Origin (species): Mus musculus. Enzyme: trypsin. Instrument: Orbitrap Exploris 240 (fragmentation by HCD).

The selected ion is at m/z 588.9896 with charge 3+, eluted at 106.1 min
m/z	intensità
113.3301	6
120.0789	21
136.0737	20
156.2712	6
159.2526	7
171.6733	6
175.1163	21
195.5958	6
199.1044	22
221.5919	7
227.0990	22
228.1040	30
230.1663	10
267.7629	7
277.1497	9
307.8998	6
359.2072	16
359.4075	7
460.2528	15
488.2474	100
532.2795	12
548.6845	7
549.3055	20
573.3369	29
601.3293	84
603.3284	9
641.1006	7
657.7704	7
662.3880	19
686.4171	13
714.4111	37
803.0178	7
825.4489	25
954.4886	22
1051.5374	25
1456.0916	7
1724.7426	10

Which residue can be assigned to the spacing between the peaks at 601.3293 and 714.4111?
A difference of 113.0818 is observed; it matches leucine or isoleucine (L/I), residue mass 113.0841.

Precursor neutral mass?
Mass (neutral) 1763.947 Da, computed as (m/z − 1.00728) × 3.

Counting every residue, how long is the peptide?
The peptide is 12 residues long.

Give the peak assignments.
175.1163 [y1] | 549.3055 [y4] | 662.3880 [y5] | 825.4489 [y6] | 954.4886 [y7] | 1051.5374 [y8] | 359.2072 [b1] | 488.2474 [b2] | 601.3293 [b3] | 714.4111 [b4] | 532.2795 [y4-NH3] | 460.2528 [a2] | 573.3369 [a3] | 686.4171 [a4] | 199.1044 [int(PE-CO)] | 227.0990 [int(PE)] | 277.1497 [int(YL)] | 120.0789 [Imm-F] | 136.0737 [Imm-Y] | 230.1663 [whole tag]

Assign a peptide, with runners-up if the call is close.
[TMT6plex]-EELIPEYLNFIR - secure, 99%